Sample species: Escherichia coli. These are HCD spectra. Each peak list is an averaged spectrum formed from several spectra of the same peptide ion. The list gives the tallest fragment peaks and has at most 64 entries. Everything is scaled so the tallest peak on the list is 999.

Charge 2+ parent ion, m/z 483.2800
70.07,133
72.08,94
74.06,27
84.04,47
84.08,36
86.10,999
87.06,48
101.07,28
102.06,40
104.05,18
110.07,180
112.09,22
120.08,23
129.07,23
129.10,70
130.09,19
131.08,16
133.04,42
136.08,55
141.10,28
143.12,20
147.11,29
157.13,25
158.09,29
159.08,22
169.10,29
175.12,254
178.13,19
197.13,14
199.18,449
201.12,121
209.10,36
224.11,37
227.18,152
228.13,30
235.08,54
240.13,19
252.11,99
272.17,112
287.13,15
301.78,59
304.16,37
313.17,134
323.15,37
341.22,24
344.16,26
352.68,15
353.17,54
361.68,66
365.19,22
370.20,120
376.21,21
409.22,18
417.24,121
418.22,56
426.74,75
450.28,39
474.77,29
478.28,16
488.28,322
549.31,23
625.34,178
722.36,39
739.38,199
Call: LLNHALER (99%)
Modifications: none | Elemental formula: C42H72N14O12 | Theoretical neutral mass: 964.5454 Da | Protein: Dihydromonapterin reductase (folM, P0AFS3) | Stretches of unproven order: none
Labelled peaks: 175.12 [y(1)], 304.16 [y(2)], 417.24 [y(3)], 488.28 [y(4)], 625.34 [y(5)], 313.17 [y(5)²⁺], 739.38 [y(6)], 370.20 [y(6)²⁺], 426.74 [y(7)²⁺], 227.18 [b(2)], 341.22 [b(3)], 478.28 [b(4)], 549.31 [b(5)], 158.09 [y(1)-NH3], 287.13 [y(2)-NH3], 722.36 [y(6)-NH3], 361.68 [y(6)-NH3²⁺], 418.22 [y(7)-NH3²⁺], 199.18 [a(2)], 450.28 [a(4)], 474.77 [precursor-NH3²⁺], 209.10 [HA internal], 224.11 [NH-CO internal], 228.13 [LN internal], 252.11 [NH internal], 323.15 [NHA internal], 365.19 [LNH internal], 84.04 [Imm-E-H2O], 86.10 [Imm-L/I], 87.06 [Imm-N], 102.06 [Imm-E], 110.07 [Imm-H], 112.09 [Imm-R-NH3]